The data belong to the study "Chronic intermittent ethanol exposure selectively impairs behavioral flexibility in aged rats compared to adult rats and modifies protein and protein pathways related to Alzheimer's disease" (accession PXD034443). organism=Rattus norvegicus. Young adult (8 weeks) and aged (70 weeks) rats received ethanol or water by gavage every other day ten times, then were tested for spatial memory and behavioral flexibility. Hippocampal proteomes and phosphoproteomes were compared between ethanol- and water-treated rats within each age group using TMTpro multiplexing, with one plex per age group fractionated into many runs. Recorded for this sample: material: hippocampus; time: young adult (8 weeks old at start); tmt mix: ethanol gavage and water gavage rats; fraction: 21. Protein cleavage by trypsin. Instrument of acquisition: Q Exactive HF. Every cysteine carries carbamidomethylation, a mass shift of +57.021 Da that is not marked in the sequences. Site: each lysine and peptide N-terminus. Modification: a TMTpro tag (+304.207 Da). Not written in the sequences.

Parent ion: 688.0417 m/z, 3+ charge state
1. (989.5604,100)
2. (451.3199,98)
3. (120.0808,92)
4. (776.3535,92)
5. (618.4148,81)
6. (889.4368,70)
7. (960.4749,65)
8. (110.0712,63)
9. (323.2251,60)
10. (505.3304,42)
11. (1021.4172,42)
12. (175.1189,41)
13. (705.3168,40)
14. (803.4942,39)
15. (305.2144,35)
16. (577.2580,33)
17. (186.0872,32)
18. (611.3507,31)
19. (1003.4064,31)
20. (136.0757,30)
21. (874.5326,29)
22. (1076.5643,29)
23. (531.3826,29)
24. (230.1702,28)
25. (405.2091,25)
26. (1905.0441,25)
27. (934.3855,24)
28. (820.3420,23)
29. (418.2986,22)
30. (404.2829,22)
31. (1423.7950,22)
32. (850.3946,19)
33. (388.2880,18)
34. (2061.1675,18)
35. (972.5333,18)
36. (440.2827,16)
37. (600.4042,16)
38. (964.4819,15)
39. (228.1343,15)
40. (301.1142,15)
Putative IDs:
- VTIANADLALAQGDTER, secure
Modifications: only the fixed ones; Elemental formula: C81[13C]7H149N23[15N]2O31; Calculated mass: 2061.1027 Da; Observed mass: 2061.103 Da
Marked peaks: 175.1189 y1 +R, 405.2091 y3 +TE, 577.2580 y5 +GD, 705.3168 y6 +Q, 776.3535 y7 +A, 889.4368 y8 +L, 960.4749 y9 +A, 404.2829 b1 +V, 505.3304 b2 +T, 618.4148 b3 +I, 803.4942 b5 +AN, 874.5326 b6 +A, 989.5604 b7 +D, 600.4042 b3-H2O, 972.5333 b7-NH3, 186.0872 int(AN), 301.1142 int(NAD), 305.2144 whole tag